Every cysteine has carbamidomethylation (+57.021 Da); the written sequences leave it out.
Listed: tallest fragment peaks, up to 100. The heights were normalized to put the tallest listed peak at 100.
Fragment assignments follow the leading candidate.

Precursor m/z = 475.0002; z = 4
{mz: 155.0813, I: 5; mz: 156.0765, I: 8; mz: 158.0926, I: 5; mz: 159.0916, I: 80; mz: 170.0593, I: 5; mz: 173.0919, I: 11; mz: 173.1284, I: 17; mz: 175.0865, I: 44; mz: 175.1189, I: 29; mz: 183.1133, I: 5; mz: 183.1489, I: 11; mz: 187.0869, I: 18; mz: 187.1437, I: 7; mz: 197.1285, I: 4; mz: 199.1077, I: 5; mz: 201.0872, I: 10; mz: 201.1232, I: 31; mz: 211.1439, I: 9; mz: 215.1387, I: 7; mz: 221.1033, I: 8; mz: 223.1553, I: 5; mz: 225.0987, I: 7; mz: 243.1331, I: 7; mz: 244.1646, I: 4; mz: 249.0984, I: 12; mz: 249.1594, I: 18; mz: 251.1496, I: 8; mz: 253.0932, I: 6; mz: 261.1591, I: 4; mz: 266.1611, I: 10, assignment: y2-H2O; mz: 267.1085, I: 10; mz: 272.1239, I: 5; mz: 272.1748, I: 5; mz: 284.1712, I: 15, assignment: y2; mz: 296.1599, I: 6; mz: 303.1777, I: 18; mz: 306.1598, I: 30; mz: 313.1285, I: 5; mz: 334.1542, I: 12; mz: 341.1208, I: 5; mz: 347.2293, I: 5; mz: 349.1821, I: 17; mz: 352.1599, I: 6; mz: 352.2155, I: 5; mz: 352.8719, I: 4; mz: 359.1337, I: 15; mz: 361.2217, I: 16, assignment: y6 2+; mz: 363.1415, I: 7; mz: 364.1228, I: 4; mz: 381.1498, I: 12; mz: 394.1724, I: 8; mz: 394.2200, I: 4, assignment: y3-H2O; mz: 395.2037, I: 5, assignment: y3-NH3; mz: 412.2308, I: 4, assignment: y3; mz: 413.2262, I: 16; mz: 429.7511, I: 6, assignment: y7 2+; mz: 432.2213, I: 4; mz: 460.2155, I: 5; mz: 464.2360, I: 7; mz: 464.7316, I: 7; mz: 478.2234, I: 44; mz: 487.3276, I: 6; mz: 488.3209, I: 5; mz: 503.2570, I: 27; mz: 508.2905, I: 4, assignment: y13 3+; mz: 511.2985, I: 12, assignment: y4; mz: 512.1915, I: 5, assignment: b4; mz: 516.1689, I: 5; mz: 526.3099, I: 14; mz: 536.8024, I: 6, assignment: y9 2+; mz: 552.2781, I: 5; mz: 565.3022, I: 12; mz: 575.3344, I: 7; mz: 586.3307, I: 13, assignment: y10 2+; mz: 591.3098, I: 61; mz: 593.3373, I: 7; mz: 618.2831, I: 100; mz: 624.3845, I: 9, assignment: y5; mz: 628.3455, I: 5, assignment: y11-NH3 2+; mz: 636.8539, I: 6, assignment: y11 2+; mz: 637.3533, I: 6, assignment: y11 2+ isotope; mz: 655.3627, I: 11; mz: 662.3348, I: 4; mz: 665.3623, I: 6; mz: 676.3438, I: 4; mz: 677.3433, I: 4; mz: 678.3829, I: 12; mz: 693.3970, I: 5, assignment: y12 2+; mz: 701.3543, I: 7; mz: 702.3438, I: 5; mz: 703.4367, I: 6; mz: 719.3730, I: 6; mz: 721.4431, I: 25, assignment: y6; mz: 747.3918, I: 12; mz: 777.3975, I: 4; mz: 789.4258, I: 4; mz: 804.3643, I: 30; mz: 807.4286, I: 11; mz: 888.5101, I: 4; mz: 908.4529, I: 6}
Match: MNEHLTVVDHPLVQHK (confidence 90%)
Share of listed intensity explained: 13% | Cleavages seen: 11 of 15 | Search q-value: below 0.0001 | Organism: Ruegeria pomeroyi | Measured neutral mass: 1895.972 Da

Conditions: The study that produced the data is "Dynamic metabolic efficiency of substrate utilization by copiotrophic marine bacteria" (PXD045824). Species in the dataset: Alteromonas macleodii and Ruegeria pomeroyi DSS-3. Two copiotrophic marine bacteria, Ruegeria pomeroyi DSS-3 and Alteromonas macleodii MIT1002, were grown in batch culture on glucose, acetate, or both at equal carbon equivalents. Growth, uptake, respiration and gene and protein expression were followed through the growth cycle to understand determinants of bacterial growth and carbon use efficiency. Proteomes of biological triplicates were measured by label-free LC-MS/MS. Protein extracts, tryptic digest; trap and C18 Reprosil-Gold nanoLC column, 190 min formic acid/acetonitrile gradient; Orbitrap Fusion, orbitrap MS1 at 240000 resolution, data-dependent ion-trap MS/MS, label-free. The sample: strain: DSS-3; material: cells; medium: glucose + acetate. Digestion was done with trypsin. Measurements were performed with Orbitrap Fusion as the instrument.